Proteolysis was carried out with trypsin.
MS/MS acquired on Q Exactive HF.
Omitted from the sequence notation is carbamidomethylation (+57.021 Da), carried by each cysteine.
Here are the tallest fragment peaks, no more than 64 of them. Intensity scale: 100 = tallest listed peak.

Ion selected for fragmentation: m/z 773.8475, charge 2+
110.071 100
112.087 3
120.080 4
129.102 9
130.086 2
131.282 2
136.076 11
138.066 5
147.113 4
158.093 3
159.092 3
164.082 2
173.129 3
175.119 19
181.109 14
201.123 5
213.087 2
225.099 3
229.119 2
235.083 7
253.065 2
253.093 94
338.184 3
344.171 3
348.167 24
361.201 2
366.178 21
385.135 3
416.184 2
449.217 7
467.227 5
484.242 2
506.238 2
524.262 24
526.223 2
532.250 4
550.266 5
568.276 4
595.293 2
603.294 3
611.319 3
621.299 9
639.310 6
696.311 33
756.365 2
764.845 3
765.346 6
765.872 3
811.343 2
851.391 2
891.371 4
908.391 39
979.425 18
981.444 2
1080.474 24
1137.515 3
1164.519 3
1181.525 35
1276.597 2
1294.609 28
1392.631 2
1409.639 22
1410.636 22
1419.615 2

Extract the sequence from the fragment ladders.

The precursor m/z of 773.8475 at charge 2+ translates to a neutral mass of 1545.680 Da.

From a start of water plus a proton (19.018), the y ions read from the C-terminal end:
y1 175.119: +156.101 = R
y2 361.201: +186.082 = W
y3 524.262: +163.061 = Y
y5 696.311: +172.049 = maybe D + G; order not shown
y6 811.343: +115.032 = D
y7 908.391: +97.048 = P
y8 979.425: +71.034 = A
y9 1080.474: +101.049 = T
y10 1181.525: +101.051 = T
y11 1294.609: +113.084 = L/I
y12 1409.639: +115.030 = D
From the last y ion up to MH+: 137.05 = H

b series, N-terminal end first, starting from the mass of a proton (1.007):
b2 253.093: +252.086 = maybe D + H; order not shown
b3 366.178: +113.085 = L/I
b4 467.227: +101.049 = T
b5 568.276: +101.049 = T
b6 639.310: +71.034 = A
b8 851.391: +212.081 = maybe D + P; order not shown

So far the sequence reads HDLTTAPD<172.049>YWR, with masses in place of the unread parts. Read L as L or I.

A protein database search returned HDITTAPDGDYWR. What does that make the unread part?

172.049: GD, 172.048 by calculation
Calculated mass 1545.685 Da; observed 1545.680 Da.

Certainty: very high
Interpreted peaks: 175.119 [y1]; 361.201 [y2]; 524.262 [y3]; 696.311 [y5]; 811.343 [y6]; 908.391 [y7]; 979.425 [y8]; 1080.474 [y9]; 1181.525 [y10]; 1294.609 [y11]; 1409.639 [y12]; 253.093 [b2]; 366.178 [b3]; 467.227 [b4]; 568.276 [b5]; 639.310 [b6]; 851.391 [b8]; 158.093 [y1-17]; 344.171 [y2-17]; 891.371 [y7-17]; 1276.597 [y11-18]; 235.083 [b2-18]; 348.167 [b3-18]; 449.217 [b4-18]; 550.266 [b5-18]; 621.299 [b6-18]; 225.099 [a2]; 338.184 [a3]; 611.319 [a6]; 764.845 [parent-18^2]; 765.346 [parent-17^2]; 201.123 [internal-DI-28]; 213.087 [internal-PD]; 229.119 [internal-DI]; 385.135 [internal-PDGD]; 110.071 [immonium H]; 112.087 [immonium R-17]; 136.076 [immonium Y]; 159.092 [immonium W]; 1410.636 [y12 isotope]